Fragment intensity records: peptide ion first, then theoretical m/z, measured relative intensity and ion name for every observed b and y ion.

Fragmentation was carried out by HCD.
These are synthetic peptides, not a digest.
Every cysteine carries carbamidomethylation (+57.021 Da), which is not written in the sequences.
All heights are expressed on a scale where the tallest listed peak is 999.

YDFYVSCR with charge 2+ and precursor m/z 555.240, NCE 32
175.119;158 "y1"
279.098;637 "b2"
335.150;39 "y2"
422.182;562 "y3"
426.166;209 "b3"
521.250;999 "y4"
684.313;923 "y5"
831.382;940 "y6"
946.409;483 "y7"

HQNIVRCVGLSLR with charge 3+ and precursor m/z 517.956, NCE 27
175.119;107 "y1"
266.125;182 "b2"
288.203;10 "y2"
374.714;43 "b6++"
380.168;20 "b3"
454.730;27 "b7++"
480.774;14 "y8++"
493.252;30 "b4"
504.264;56 "b8++"
530.308;72 "y9++"
532.775;21 "b9++"
545.341;81 "y5"
586.850;67 "y10++"
589.317;45 "b10++"
592.320;16 "b5"
632.833;54 "b11++"
643.872;754 "y11++"
689.375;22 "b12++"
707.901;999 "y12++"
804.440;34 "y7"

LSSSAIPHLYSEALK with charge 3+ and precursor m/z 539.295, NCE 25
147.113;25 "y1"
201.123;273 "b2"
260.197;8 "y2"
288.155;5 "b3"
331.234;15 "y3"
375.187;4 "b4"
397.214;3 "b8++"
412.232;2 "y7++"
446.225;47 "b5"
460.277;3 "y4"
480.761;32 "y8++"
529.287;459 "y9++"
547.309;14 "y5"
559.309;4 "b6"
585.830;96 "y10++"
621.348;100 "y11++"
656.361;3 "b7"
664.864;167 "y12++"
678.843;2 "b13++"
708.380;999 "y13++"
710.372;40 "y6"
751.896;742 "y14++"
793.420;7 "b8"
823.456;38 "y7"
960.515;16 "y8"
1057.568;367 "y9"
1170.652;7 "y10"
1241.689;4 "y11"
1356.679;6 "b13"

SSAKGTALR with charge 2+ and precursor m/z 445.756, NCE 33
175.071;104 "b2"
175.119;257 "y1"
288.203;46 "y2"
323.206;172 "y6++"
358.724;73 "y7++"
402.240;92 "y8++"
431.225;14 "b5"
460.288;87 "y4"
517.309;999 "y5"
603.310;15 "b7"
645.404;310 "y6"
716.441;191 "y7"
803.473;17 "y8"

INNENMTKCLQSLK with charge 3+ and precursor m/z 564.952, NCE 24
147.113;23 "y1"
228.134;119 "b2"
260.197;7 "y2"
342.177;10 "b3"
347.229;11 "y3"
438.752;29 "y7++"
471.220;6 "b4"
475.287;22 "y4"
489.276;25 "y8++"
554.796;22 "y9++"
588.372;26 "y5"
611.818;83 "y10++"
676.339;93 "y11++"
717.329;11 "b12++"
733.361;688 "y12++"
748.402;46 "y6"
790.382;999 "y13++"
876.497;9 "y7"
977.545;22 "y8"

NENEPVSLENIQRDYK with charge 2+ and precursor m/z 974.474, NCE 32
147.113;64 "y1"
244.093;555 "b2"
310.176;245 "y2"
358.136;227 "b3"
425.203;25 "y3"
487.178;260 "b4"
581.304;96 "y4"
584.231;17 "b5"
589.812;6 "y9++"
633.328;66 "y10++"
682.862;17 "y11++"
683.299;25 "b6"
709.363;132 "y5"
731.388;437 "y12++"
795.910;62 "y13++"
819.890;7 "b14++"
822.447;74 "y6"
852.931;103 "y14++"
883.416;14 "b8"
901.421;13 "b15++"
917.453;40 "y15++"
936.490;192 "y7"
1012.458;9 "b9"
1065.532;234 "y8"
1178.616;169 "y9"
1265.648;450 "y10"
1364.717;113 "y11"
1461.770;999 "y12"
1523.745;15 "b13"
1590.812;87 "y13"
1638.772;125 "b14"
1704.855;54 "y14"
1801.835;12 "b15"

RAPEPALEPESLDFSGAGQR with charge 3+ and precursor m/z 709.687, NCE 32
175.119;179 "y1"
360.199;66 "y3"
432.732;69 "b8++"
454.241;210 "b4"
488.258;270 "y5"
575.290;378 "y6"
622.331;436 "b6"
632.302;239 "y12++"
722.358;328 "y7"
735.415;369 "b7"
837.385;448 "y8"
864.457;999 "b8"
950.458;132 "y18++"
950.469;132 "y9"
1037.501;213 "y10"
1166.544;96 "y11"
1263.596;328 "y12"